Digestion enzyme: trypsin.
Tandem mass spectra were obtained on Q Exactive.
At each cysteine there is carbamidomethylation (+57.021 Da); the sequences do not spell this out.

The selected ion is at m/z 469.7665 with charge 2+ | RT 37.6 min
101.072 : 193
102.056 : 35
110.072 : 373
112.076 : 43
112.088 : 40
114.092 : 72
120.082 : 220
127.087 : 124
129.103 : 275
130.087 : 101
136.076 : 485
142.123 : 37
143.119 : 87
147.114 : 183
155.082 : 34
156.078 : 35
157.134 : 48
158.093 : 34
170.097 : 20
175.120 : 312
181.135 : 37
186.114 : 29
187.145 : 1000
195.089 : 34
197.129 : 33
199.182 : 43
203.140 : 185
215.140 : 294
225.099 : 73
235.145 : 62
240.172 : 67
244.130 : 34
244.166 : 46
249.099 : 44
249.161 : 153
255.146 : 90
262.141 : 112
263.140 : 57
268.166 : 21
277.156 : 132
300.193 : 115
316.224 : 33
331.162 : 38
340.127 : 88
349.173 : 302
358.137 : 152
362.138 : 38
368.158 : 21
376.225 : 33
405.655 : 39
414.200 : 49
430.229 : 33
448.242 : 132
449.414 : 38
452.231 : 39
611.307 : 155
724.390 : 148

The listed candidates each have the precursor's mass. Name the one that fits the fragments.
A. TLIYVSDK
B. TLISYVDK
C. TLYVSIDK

Answer: A
Compare the matched b and y ions: 7 for A, 5 for B and 4 for C.

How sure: 0.99
Ion assignments: 129.103 = y1-H2O, 130.087 = y1-NH3, 136.076 = Y immonium, 147.114 = y1, 187.145 = a2, 197.129 = b2-H2O, 215.140 = b2, 235.145 = int(YV-CO), 244.130 = y2-H2O, 249.161 = int(IY-CO), 262.141 = y2, 263.140 = int(YV), 277.156 = int(IY), 331.162 = y3-H2O, 349.173 = y3, 376.225 = int(IYV), 430.229 = y4-H2O, 448.242 = y4, 611.307 = y5, 724.390 = y6